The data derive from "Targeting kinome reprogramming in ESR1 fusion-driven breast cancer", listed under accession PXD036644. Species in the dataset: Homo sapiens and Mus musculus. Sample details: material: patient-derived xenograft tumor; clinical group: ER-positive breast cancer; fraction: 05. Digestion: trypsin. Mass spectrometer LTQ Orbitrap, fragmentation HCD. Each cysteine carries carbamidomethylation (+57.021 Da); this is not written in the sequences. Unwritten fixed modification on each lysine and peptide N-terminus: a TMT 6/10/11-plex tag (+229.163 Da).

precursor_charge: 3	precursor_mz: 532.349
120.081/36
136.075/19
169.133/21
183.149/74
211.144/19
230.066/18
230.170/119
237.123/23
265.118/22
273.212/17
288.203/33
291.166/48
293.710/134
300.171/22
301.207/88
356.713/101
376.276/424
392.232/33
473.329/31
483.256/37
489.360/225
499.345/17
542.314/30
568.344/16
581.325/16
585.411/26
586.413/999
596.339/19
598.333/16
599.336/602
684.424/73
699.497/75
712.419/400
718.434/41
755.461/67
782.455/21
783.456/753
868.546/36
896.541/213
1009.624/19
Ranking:
1. APGSGLALLPLK, probability 99%
Modifications: only the fixed ones
Formula: C69[13C]8H133N15[15N]2O18
Bond coverage: 9 of 11
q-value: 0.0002
Protein match: Epiplakin (EPPK1, P58107)
Residues: 221-232
Identified fragments:
376.276: y1 +K
489.360: y2 +L
586.413: y3 +P
293.710: y3++
699.497: y4 +L
301.207: b1 +A
542.314: b4 +PGS
599.336: b5 +G
712.419: b6 +L
783.456: b7 +A
896.541: b8 +L
1009.624: b9 +L
581.325: b5-H2O
273.212: a1
684.424: a6
755.461: a7
868.546: a8
183.149: int. LP-CO
211.144: int. LP
483.256: int. PGSGLA
230.170: whole tag